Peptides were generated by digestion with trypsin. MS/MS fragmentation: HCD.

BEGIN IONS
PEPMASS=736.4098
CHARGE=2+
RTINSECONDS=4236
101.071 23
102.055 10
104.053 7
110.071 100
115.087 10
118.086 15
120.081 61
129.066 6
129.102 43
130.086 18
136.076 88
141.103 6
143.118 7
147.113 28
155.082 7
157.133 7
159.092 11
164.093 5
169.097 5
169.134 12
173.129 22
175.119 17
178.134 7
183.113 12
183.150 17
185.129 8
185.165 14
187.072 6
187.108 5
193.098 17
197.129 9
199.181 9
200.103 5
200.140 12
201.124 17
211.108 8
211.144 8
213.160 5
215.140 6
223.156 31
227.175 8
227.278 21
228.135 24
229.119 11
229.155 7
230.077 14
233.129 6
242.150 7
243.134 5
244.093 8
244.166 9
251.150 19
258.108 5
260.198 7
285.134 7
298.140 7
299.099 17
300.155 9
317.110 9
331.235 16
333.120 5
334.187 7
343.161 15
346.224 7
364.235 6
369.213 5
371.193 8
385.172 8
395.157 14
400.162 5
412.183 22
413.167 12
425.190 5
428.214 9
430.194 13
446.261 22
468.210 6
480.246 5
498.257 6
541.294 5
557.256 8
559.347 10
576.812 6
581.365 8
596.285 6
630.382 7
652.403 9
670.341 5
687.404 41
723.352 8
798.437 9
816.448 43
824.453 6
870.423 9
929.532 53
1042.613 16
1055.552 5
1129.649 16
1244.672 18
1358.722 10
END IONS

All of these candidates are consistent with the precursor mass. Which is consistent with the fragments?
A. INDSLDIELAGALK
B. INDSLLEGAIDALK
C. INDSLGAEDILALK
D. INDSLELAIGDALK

Choice B, INDSLLEGAIDALK.

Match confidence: strong, 90%
Identified fragments: 102.055 imm E; 129.102 y1-H2O; 130.086 y1-NH3; 147.113 y1; 200.140 a2; 211.108 b2-NH3; 228.135 b2; 242.150 internal GAI; 258.108 internal EGA; 260.198 y2; 299.099 internal NDS-H2O; 300.155 internal LEG; 317.110 internal NDS; 331.235 y3; 343.161 b3; 371.193 internal LEGA; 412.183 b4-H2O; 413.167 b4-NH3; 430.194 b4; 446.261 y4; 559.347 y5; 630.382 y6; 687.404 y7; 798.437 y8-H2O; 816.448 y8; 929.532 y9; 1042.613 y10; 1129.649 y11; 1244.672 y12; 1358.722 y13